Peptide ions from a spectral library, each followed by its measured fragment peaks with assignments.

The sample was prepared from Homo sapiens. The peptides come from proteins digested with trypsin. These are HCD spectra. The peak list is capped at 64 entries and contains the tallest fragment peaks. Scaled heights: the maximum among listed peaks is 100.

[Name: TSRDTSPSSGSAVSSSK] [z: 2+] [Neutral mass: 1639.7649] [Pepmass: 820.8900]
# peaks
129.102  35 [y1-H2O]
147.113  35 [y1]
189.733  5
190.558  5
198.882  36
198.895  19
198.903  8
198.910  8
202.264  5
216.134  7 [y2-H2O]
234.144  55 [y2]
263.197  6
312.348  6
321.177  44 [y3]
345.187  7 [b3]
363.197  7
387.780  5
390.197  10 [y4-H2O]
399.233  38
408.209  100 [y4]
460.214  27 [b4]
470.271  6
507.278  38 [y5]
515.329  12
523.230  29 [b11-H2O^2+]
532.235  24 [b11^2+]
549.742  19
558.750  36 [b12-H2O^2+]
561.265  9 [b5]
567.754  8 [b12^2+]
578.317  6 [y6]
648.294  38 [b6]
660.804  6 [b14^2+]
706.435  8
716.063  5
722.366  7 [y8]
757.356  35
793.884  5
798.873  42
802.878  9
803.383  27
805.889  12
809.401  7 [y9]
811.883  94 [precursor-H2O^2+]
832.373  25 [b8]
919.409  8 [b9]
976.427  7 [b10]
993.479  38 [y11]
1045.462  8 [b11-H2O]
1063.465  12 [b11]
1080.509  7 [y12]
1106.507  27 [a12]
1134.502  51 [b12]
1181.562  10 [y13]
1205.577  41 [a13]
1233.568  73 [b13]
1292.601  6 [a14]
1302.587  8 [b14-H2O]
1320.594  27 [b14]
1379.620  12
1407.631  21 [b15]
1494.670  23 [b16]
1512.679  7
1560.719  6
Confidence: very high

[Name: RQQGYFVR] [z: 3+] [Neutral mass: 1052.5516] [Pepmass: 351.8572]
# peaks
112.087  8 [immonium R-NH3]
114.103  1
115.087  4
116.071  4
119.049  11
120.081  47 [immonium F]
120.090  2
120.577  1
129.066  4
130.098  1
136.076  100 [immonium Y]
140.082  3
142.098  5
143.087  1 [b2^2+]
157.108  13 [y1-H2O]
158.092  8 [y1-NH3]
160.079  2
174.135  2
175.119  43 [y1]
184.605  1
193.097  7
193.119  3
198.603  4 [b3-NH3^2+]
207.117  13 [b3^2+]
211.132  4 [y3^2+]
219.149  15 [int. FV-CO]
226.120  1
227.115  1 [b4-NH3^2+]
235.627  5 [b4^2+]
240.146  5
247.144  6 [int. FV]
251.114  2
257.160  8 [y2-NH3]
268.140  10 [b2-NH3]
272.139  1
274.188  39 [y2]
283.145  4 [int. YF-CO]
285.167  35 [b2]
302.194  35
305.161  1
311.139  3 [int. YF]
385.231  6 [a3]
386.221  4
396.199  4 [b3-NH3]
404.229  6 [y3-NH3]
408.200  3
413.225  12 [b3]
421.256  90 [y3]
425.225  10
436.192  8
442.253  17 [a4]
452.241  1 [b4-H2O]
453.220  22 [b4-NH3]
470.247  50 [b4]
472.259  1
571.265  3
584.320  21 [y4]
588.292  5
599.255  2
605.315  7 [a5]
616.288  6 [b5-NH3]
633.313  5 [b5]
641.340  14 [y5]
752.376  1 [y6-NH3]
Confidence: very high

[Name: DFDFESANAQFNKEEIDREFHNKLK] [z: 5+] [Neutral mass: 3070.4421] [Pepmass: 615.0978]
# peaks
216.123  2
217.099  6
218.081  3
226.120  3
235.109  100 [a2]
243.146  1 [int. NK]
245.094  5 [b2-H2O]
249.125  5 [int. FE-CO]
260.197  5 [y2]
263.104  20 [b2]
273.120  1 [int. SAN]
277.119  4 [int. FE]
314.146  1 [int. NAQ]
339.131  2
364.232  1
378.130  11 [b3]
384.150  2
388.293  3 [y3]
455.192  5
502.335  3 [y4]
536.308  1 [y8^2+]
567.304  1
605.883  3
606.390  4
616.871  2
650.865  1
686.353  3
706.353  2
710.369  1
715.376  1
716.041  4 [y17^3+]
748.378  4
754.051  4 [y18^3+]
758.037  1
770.890  3 [y12-NH3^2+]
772.392  4
777.725  2 [y19^3+]
778.074  2
779.403  4 [y12^2+]
795.400  2
796.419  1
801.404  5
806.749  6 [y20^3+]
824.416  3
838.415  1
843.453  2 [y13^2+]
844.423  5
850.421  3
891.965  1 [y14-NH3^2+]
892.453  4
893.468  1
900.473  6 [y14^2+]
928.443  1
965.494  4 [y15-NH3^2+]
974.009  9 [y15^2+]
991.487  1
1001.491  3
1029.523  3 [y16-NH3^2+]
1038.031  3 [y16^2+]
1038.543  5
1073.560  3 [y17^2+]
1122.580  1
1123.060  1
1131.092  3
Confidence: very high